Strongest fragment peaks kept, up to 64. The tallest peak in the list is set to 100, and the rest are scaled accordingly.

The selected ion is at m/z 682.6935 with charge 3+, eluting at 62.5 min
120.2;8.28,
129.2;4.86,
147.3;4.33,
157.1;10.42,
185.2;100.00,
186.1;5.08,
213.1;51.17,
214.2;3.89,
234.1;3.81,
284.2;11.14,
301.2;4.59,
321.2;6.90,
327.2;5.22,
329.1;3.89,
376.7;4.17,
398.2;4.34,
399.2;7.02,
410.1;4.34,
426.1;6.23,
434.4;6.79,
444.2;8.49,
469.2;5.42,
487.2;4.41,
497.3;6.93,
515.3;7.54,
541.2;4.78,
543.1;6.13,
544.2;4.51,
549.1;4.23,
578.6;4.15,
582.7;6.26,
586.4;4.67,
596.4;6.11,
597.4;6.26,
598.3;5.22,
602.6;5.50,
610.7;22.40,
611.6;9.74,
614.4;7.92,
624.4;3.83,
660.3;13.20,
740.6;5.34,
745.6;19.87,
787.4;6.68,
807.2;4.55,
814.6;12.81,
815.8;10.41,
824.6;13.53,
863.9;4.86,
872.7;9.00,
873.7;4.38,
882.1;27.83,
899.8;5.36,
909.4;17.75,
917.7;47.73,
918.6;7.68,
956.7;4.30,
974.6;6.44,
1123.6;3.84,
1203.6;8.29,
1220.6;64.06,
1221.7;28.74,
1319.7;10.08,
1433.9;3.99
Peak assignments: 147.3 -> y1; 234.1 -> y2; 321.2 -> y3; 434.4 -> y4; 597.4 -> y5; 1123.6 -> y9; 1220.6 -> y10; 610.7 -> y10^2; 1319.7 -> y11; 660.3 -> y11^2; 745.6 -> y13^2; 824.6 -> y15^2; 882.1 -> y16^2; 917.7 -> y17^2; 213.1 -> b2; 284.2 -> b3; 399.2 -> b4; 614.4 -> b7; 807.2 -> b15^2; 1203.6 -> y10-NH3; 596.4 -> b7-H2O; 185.2 -> a2; 120.2 -> imm F; 1221.7 -> y10 13C
Call: VLADGTGLVPNHQFYLSSK, probability 99%
Modifications: none
Molecular formula: C93H144N24O28
Precursor mass error: +0.2 ppm
Share of listed intensity explained: 66%
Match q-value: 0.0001
Organism: Methylorubrum extorquens
Stretches of unproven order: V1-L2, G5-T6, N11-F14

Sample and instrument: Species of origin: Methylorubrum extorquens PA1. Sample conditions: strain: PA1; material: bacterial cells; setting: in planta (Arabidopsis thaliana phyllosphere). The proteins underwent trypsin digestion. Mass spectrometer Orbitrap Fusion, fragmentation HCD. Fragment tolerance: 0.5 m/z.